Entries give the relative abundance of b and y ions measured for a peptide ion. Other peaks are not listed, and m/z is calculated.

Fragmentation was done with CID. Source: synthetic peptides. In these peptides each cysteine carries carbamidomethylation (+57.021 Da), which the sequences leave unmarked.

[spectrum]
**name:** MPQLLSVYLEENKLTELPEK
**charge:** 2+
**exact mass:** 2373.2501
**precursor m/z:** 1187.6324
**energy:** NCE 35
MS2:
357.16 [2] = b3
373.21 [29] = y3
470.24 [8] = b4
486.29 [25] = y4
583.33 [16] = b5
615.33 [8] = y5
670.36 [5] = b6
716.38 [19] = y6
721.89 [4] = y12^2
769.43 [8] = b7
773.40 [4] = b13^2
803.42 [2] = y13^2
829.47 [22] = y7
880.47 [2] = b15^2
896.47 [10] = y15^2
932.49 [9] = b8
944.99 [6] = b16^2
953.01 [11] = y16^2
957.56 [20] = y8
1001.53 [2] = b17^2
1009.56 [14] = y17^2
1045.58 [15] = b9
1050.06 [5] = b18^2
1071.60 [30] = y9
1073.59 [19] = y18^2
1114.58 [6] = b19^2
1122.11 [15] = y19^2
1174.62 [6] = b10
1200.65 [18] = y10
1303.66 [8] = b11
1329.69 [44] = y11
1417.70 [6] = b12
1442.77 [45] = y12
1545.80 [5] = b13
1605.84 [100] = y13
1658.88 [22] = b14
1704.91 [21] = y14
1759.93 [10] = b15
1791.94 [48] = y15
1888.97 [21] = b16
1905.02 [11] = y16

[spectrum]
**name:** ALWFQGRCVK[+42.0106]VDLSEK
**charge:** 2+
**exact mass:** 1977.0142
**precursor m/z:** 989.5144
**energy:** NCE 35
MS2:
363.19 [15] = y3
371.21 [3] = b3
476.27 [41] = y4
480.27 [2] = y8^2
518.28 [1] = b4
559.78 [3] = b9^2
560.29 [2] = y9^2
591.30 [28] = y5
638.34 [3] = y10^2
644.83 [13] = b10^2
646.33 [3] = b5
666.85 [5] = y11^2
690.37 [17] = y6
694.37 [3] = b11^2
703.36 [2] = b6
730.88 [3] = y12^2
751.88 [17] = b12^2
804.41 [17] = y13^2
808.42 [3] = b13^2
851.94 [6] = b14^2
859.46 [13] = b7
860.47 [28] = y7
897.45 [22] = y14^2
916.46 [6] = b15^2
954.00 [10] = y15^2
959.54 [5] = y8
1019.49 [5] = b8
1118.56 [33] = b9
1119.57 [21] = y9
1275.67 [7] = y10
1288.66 [48] = b10
1332.69 [13] = y11
1387.73 [73] = b11
1460.75 [6] = y12
1502.76 [100] = b12
1607.82 [4] = y13
1615.84 [39] = b13
1702.87 [17] = b14
1831.92 [17] = b15

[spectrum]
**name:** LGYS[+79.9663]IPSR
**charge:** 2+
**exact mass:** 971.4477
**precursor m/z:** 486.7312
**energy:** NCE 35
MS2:
171.11 [6] = b2
175.12 [7] = y1
236.65 [1] = y4^2
262.15 [6] = y2
334.18 [8] = b3
359.20 [100] = y3
401.68 [24] = y6^2
430.19 [16] = y7^2
472.29 [29] = y4
501.17 [3] = b4
614.26 [5] = b5
639.29 [11] = y5
711.31 [4] = b6
798.34 [2] = b7
802.35 [6] = y6
859.37 [14] = y7